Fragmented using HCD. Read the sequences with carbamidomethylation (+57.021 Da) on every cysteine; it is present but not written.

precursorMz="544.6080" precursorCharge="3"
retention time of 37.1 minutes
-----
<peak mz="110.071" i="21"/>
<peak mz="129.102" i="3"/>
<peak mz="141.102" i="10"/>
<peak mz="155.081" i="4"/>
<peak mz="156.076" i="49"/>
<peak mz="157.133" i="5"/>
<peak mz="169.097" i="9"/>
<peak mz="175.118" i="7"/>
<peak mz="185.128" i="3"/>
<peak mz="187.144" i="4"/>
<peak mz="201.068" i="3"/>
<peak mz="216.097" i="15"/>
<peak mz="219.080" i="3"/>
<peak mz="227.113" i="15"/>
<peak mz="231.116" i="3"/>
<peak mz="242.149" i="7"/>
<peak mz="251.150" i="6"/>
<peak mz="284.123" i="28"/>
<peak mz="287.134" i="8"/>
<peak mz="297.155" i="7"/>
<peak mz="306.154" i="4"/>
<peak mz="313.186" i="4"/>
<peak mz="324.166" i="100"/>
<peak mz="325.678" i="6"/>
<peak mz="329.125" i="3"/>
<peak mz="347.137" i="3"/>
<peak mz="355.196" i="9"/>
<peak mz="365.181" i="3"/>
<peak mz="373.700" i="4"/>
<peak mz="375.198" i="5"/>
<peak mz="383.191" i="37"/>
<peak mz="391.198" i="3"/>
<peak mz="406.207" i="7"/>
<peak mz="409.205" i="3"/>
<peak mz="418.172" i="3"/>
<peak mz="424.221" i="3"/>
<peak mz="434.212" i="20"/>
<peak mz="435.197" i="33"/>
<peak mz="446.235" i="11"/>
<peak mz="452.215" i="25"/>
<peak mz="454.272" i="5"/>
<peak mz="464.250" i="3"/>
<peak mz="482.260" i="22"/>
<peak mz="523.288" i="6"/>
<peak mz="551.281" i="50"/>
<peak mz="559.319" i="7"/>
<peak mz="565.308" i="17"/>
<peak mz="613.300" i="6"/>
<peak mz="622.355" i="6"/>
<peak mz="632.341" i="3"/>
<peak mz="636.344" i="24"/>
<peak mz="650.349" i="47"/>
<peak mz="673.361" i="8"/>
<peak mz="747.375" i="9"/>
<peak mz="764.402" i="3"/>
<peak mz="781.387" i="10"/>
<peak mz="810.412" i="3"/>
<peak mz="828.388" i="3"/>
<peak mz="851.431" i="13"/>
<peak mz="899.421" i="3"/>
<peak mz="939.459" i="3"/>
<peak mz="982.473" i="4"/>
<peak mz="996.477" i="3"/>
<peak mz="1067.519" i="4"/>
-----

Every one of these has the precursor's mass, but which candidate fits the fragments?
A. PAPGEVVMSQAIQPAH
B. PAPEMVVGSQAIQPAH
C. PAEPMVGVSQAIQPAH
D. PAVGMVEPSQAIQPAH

PAPGEVVMSQAIQPAH, listed as A.

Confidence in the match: 99%
Marked peaks: 110.071 -> immonium H, 141.102 -> a2, 155.081 -> internal-PG, 156.076 -> y1, 157.133 -> internal-AI-CO, 169.097 -> b2, 185.128 -> internal-AI, 201.068 -> internal-MS-H2O, 216.097 -> internal-SQ, 219.080 -> internal-MS, 227.113 -> y2, 231.116 -> internal-VM, 242.149 -> internal-IQ, 284.123 -> internal-PGE, 287.134 -> internal-SQA, 297.155 -> internal-QPA, 306.154 -> y3-H2O, 313.186 -> internal-QAI, 324.166 -> y3, 329.125 -> internal-MSQ-H2O, 347.137 -> internal-MSQ, 383.191 -> internal-PGEV, 418.172 -> internal-MSQA, 424.221 -> a5, 434.212 -> y4-H2O, 435.197 -> y4-NH3, 452.215 -> b5, 482.260 -> internal-PGEVV, 523.288 -> a6, 551.281 -> b6, 565.308 -> y5, 613.300 -> internal-PGEVVM, 622.355 -> a7, 632.341 -> b7-H2O, 636.344 -> y6, 650.349 -> b7, 747.375 -> y7-NH3, 764.402 -> y7, 781.387 -> b8, 851.431 -> y8, 982.473 -> y9, 996.477 -> b10, 1067.519 -> b11
Probable second peptide in the scan: PVTLLTEQDHVEHNLAAER/4 at m/z 543.78, with 175.118 -> y1, 375.198 -> y3, 446.235 -> y4, 559.319 -> y5, 673.361 -> y6, 939.459 -> y8